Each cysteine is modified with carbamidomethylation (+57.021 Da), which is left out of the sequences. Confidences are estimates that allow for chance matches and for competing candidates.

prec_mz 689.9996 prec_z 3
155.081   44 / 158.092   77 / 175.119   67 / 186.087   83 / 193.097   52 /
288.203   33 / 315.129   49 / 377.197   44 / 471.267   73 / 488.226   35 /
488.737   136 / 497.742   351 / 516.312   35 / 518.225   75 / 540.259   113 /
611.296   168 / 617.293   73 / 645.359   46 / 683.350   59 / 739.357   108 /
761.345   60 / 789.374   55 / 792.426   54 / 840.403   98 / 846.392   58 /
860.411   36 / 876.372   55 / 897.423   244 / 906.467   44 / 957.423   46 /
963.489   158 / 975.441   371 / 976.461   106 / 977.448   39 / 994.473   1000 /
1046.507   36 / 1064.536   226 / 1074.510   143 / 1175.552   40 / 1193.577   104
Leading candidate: VDDKPAYGEVPGTQAYAMR
Chance of being right: 0.99
Other candidates: nothing close
Chemical formula: C90H138N24O30S | Theoretical neutral mass: 2066.9731 Da | Explained intensity: 74% | Bond coverage: 11 of 18 | From protein: Uncharacterized protein (SMACR_00628, A0A8S8ZR78) | Protein's organism: Sordaria macrospora | Order not fixed by the main ion series: V1-Y7, A17-M18
Peak labels: y1 = 175.119, y3 = 377.197, y4 = 540.259, y5 = 611.296, y6 = 739.357, y7 = 840.403, y8 = 897.423, y9 = 994.473, y9^2 = 497.742, b7 = 789.374, b8 = 846.392, b9 = 975.441, b9^2 = 488.226, b10 = 1074.510, y1-NH3 = 158.092, y9-H2O = 976.461, y9-NH3 = 977.448, y9-H2O^2 = 488.737, b9-H2O = 957.423, int. PG = 155.081, int. PAYGE = 518.225, int. PAYGEV = 617.293
Probable second peptide in the scan: NAETGNFEVEIR, 2+, precursor 689.83. Ions: b2 = 186.087, y2 = 288.203, b3 = 315.129, y4 = 516.312, y5 = 645.359, y6 = 792.426, y7 = 906.467, y8 = 963.489, y9 = 1064.536, y10 = 1193.577

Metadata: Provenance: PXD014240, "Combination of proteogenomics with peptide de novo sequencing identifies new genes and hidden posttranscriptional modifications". Sample species: Sordaria macrospora. The sample: strain: R19027 (wild type); genotype: wild type; genome: PRJNA391581; material: mycelium; time: 7 days; medium: BMM liquid medium; method: trypsin digestion, pH 8. Protease for the digest: trypsin.